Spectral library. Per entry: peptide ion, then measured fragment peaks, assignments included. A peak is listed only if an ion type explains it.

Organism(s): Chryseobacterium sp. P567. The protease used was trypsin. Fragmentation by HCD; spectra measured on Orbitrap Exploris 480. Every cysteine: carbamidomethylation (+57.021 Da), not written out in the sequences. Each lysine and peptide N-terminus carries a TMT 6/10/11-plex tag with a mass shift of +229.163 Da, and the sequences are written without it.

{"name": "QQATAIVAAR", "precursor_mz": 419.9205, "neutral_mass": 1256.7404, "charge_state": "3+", "masses": [158.092,175.119,229.129,230.170,246.156,300.167,317.193,358.229,416.261,486.287,529.345,557.323,600.382,640.361,658.371,701.427,711.398,729.408], "heights": [0.15,0.42,0.16,0.37,0.10,0.13,0.53,0.35,1.00,0.75,0.54,0.35,0.47,0.27,0.32,0.27,0.17,0.36], "ion": ["y1-NH3","y1","y2-NH3","whole tag","y2","y3-NH3","y3","b1","y4","b2","y5","b3","y6","b4-H2O","b4","y7","b5-H2O","b5"]}
Match confidence: 0.99

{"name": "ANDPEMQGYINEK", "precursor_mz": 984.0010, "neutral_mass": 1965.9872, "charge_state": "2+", "masses": [230.170,273.212,301.207,376.275,415.250,505.318,513.250,530.277,619.360,728.375,732.444,756.371,887.410,895.506,952.528,974.994,975.486,1015.470,1063.562,1072.492,1080.587,1207.557,1211.627,1235.555,1348.639,1419.715,1420.700,1437.723,1462.682,1591.719,1666.797], "heights": [0.30,0.06,0.09,0.15,0.09,0.07,0.02,1.00,0.17,0.03,0.10,0.11,0.07,0.05,0.15,0.06,0.14,0.07,0.03,0.05,0.06,0.04,0.08,0.07,0.04,0.02,0.04,0.45,0.02,0.03,0.02], "ion": ["whole tag","a1","b1","y1","b2","y2","b3-NH3","b3","y3","a5","y4","b5","b6","y5","y6","parent-H2O(2+)","parent-NH3(2+)","b7","y7-NH3","b8","y7","a9","y8","b9","b10","y10-H2O","y10-NH3","y10","b11","b12","y12"]}
Match confidence: 0.99

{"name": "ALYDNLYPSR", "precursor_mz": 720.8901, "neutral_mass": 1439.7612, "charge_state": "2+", "masses": [112.087,136.076,175.119,185.092,230.170,245.124,273.212,301.207,342.177,359.204,386.296,414.291,505.241,522.267,577.355,635.351,692.381,711.881,732.367,749.393,806.423,864.420,891.512,919.507,1027.483,1054.578,1082.571,1140.568], "heights": [0.06,0.45,0.45,0.08,0.68,0.10,0.26,0.51,0.53,0.34,0.09,0.32,0.10,0.16,0.17,0.07,0.83,0.17,0.08,1.00,0.84,0.14,0.21,0.63,0.27,0.13,0.32,0.34], "ion": ["immonium R-NH3","immonium Y","y1","int(PS)","whole tag","y2-NH3","a1","b1","y3-NH3","y3","a2","b2","y4-NH3","y4","b3","y5","b4","parent-H2O(2+)","y6-NH3","y6","b5","y7","a6","b6","y8","a7","b7","y9"]}
Match confidence: 0.99

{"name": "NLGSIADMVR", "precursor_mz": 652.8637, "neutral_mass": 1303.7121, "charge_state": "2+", "masses": [158.092,175.119,230.170,257.161,316.218,344.213,388.202,405.228,429.302,457.298,503.227,514.319,520.255,601.351,643.856,644.346,686.440,714.434,785.471,848.429,900.497,961.512,1031.539], "heights": [0.06,0.40,0.39,0.09,0.05,0.26,0.05,1.00,0.09,0.10,0.06,0.10,0.21,0.22,0.05,0.09,0.06,0.17,0.17,0.14,0.55,0.10,0.15], "ion": ["y1-NH3","y1","whole tag","y2-NH3","a1","b1","y3-NH3","y3","a2","b2","y4-NH3","b3","y4","b4","parent-H2O(2+)","parent-NH3(2+)","a5","b5","b6","y8","b7","y9","b8"]}
Match confidence: 0.99

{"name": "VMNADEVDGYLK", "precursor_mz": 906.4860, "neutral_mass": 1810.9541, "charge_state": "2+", "masses": [136.076,230.170,301.244,329.239,376.276,460.279,489.359,574.321,645.358,709.445,760.386,824.471,889.427,890.429,897.979,923.541,1052.582,1053.587,1103.522], "heights": [0.11,1.00,0.31,0.49,0.55,0.20,0.19,0.17,0.07,0.60,0.29,0.16,0.16,0.17,0.14,0.09,0.12,0.14,0.26], "ion": ["immonium Y","whole tag","a1","b1","y1","b2","y2","b3","b4","y4","b5","y5","b6","b6 iso1","parent-NH3(2+)","y6","y7","y7 iso1","b8"]}
Match confidence: 0.99